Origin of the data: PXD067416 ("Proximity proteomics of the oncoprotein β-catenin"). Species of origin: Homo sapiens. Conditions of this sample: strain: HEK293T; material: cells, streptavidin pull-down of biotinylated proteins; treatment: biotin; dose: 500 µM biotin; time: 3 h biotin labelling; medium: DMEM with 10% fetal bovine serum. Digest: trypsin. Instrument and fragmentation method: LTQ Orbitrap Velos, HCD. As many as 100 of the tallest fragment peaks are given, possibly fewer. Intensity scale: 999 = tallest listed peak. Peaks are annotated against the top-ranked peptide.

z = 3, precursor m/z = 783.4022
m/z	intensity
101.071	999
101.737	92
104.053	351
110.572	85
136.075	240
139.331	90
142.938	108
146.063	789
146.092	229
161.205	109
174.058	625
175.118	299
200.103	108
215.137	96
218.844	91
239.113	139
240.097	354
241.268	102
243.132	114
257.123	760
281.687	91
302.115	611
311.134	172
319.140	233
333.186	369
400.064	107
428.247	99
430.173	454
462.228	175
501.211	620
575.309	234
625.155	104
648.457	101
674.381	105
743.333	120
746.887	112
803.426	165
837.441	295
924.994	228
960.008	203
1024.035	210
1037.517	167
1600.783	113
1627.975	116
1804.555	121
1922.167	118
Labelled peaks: immonium Q = 101.071; immonium M = 104.053; immonium Y = 136.075; a1 = 146.063; b1 = 174.058; y1 = 175.118; internal QA = 200.103; internal LE-CO = 215.137; internal LE = 243.132; internal QQ = 257.123; b2 = 302.115; y3 = 333.186; b3 = 430.173; y4 = 462.228; b4 = 501.211; y5 = 575.309; y6 = 674.381; b6 = 743.333; y13++ = 746.887; y14++ = 803.426; y7 = 837.441; y17++ = 960.008; y18++ = 1024.035; y9 = 1037.517
Peptide candidates:
#1 [Acetyl]-MQQALELALDRAEYVIESAR	near certain
Chemical formula: C101H166N28O34S | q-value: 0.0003 | Protein match: Transcription factor SPT20 homolog (SUPT20H, Q8NEM7) | Location: 1-20